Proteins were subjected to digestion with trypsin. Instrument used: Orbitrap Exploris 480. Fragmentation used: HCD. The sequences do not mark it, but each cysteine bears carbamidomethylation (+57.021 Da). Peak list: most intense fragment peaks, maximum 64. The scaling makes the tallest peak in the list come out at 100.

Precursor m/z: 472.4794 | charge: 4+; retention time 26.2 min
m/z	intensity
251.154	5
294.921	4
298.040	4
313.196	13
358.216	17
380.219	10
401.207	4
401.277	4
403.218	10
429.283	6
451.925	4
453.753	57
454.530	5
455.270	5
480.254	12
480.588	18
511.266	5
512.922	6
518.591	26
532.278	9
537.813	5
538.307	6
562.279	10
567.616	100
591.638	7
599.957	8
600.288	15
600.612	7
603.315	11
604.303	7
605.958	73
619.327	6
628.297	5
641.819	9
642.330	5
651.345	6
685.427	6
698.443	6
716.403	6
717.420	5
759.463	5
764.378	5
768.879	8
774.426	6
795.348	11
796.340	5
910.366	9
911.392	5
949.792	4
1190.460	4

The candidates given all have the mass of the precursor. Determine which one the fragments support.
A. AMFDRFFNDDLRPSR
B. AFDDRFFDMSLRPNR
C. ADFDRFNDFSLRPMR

Pick C, ADFDRFNDFSLRPMR.

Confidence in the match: 0.99
Peaks accounted for: y6++ 380.219, y3+ 403.218, y7++ 453.753, y11+++ 480.254, y11+++ 13C 480.588, y8++ 511.266, y12+++ 518.591, y13+++ 567.616, y14+++ 605.958, y10++ 641.819, y12-NH3++ 768.879